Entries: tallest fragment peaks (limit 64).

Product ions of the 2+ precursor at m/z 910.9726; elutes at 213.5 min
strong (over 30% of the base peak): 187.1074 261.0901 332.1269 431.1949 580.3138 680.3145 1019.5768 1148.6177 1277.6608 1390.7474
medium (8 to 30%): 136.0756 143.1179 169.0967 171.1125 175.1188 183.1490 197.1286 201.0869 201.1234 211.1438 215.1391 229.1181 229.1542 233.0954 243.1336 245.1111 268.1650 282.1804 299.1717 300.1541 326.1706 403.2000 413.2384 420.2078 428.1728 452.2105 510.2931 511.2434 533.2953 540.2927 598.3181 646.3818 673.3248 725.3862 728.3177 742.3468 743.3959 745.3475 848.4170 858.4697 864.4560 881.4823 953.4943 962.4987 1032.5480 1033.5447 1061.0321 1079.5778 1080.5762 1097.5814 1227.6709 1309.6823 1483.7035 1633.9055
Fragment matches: y3 +TD(cam)K = 420.21 | y4 +L = 533.30 | y5 +L = 646.38 | y8 +PYI = 1019.58 | y8(2+) = 510.29 | y9 +E = 1148.62 | y10 +E = 1277.66 | y11 +L = 1390.75 | b2 +ME = 261.09 | b3 +A = 332.13 | b4 +V = 431.19 | b6 +LE = 673.32 | a2 = 233.10 | a4 = 403.20 | internal-EAV = 300.15 | internal-EAVL = 413.24 | imm Y = 136.08
Potential peptides:
- MEAVLEEPYILLTD(cam)K - 0.60
- MEAVLEEPYILLTDK(cam) - 0.15
The site of the modification is ambiguous.

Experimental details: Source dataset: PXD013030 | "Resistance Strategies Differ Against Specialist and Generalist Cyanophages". The sample: organism: Synechococcus; treatment: cyanophage infection. Protein cleavage by trypsin. Acquisition: HCD on Q Exactive.